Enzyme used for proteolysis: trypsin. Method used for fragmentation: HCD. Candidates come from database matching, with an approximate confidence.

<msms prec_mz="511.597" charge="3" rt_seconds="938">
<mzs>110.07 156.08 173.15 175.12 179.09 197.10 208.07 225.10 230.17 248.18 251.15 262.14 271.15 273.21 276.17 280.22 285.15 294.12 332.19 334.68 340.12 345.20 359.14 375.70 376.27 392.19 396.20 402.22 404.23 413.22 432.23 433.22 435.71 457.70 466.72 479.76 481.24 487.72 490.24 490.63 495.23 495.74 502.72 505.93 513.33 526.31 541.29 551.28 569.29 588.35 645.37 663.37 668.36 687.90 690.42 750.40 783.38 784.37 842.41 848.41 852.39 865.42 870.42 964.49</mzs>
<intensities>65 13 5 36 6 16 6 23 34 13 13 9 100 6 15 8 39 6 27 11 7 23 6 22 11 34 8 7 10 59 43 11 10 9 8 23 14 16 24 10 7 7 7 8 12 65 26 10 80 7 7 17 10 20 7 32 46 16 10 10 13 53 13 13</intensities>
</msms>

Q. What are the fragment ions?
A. 175.12 y1 +R | 276.17 y2 +T | 413.22 y3 +H | 526.31 y4 +L | 663.37 y5 +H | 332.19 y5++ | 750.40 y6 +S | 375.70 y6++ | 865.42 y7 +D | 433.22 y7++ | 964.49 y8 +V | 551.28 y9++ +H | 345.20 b1 +[TMT6plex]-D | 432.23 b2 +S | 569.29 b3 +H | 285.15 b3++ | 668.36 b4 +V | 334.68 b4++ | 783.38 b5 +D | 392.19 b5++ | 870.42 b6 +S | 435.71 b6++ | 396.20 y3-NH3 | 495.23 b7-H2O++ | 404.23 a2 | 541.29 a3 | 197.10 internal SH-CO | 225.10 internal SH | 251.15 internal HL | 340.12 internal DSH | 110.07 immonium H | 230.17 cleaved tag

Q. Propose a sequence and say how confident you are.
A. {"[TMT6plex]-DSHVDSHLHTR": "99%"}

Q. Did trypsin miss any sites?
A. No.

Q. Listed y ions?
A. y1, y2, y3, y4, y5, y6, y7, y8 and y9.

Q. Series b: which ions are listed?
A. b1, b2, b3, b4, b5 and b6.

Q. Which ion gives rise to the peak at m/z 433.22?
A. The ion at m/z 433.22 is y7++, corresponding to the last 7 residues (DSHLHTR), charge 2+.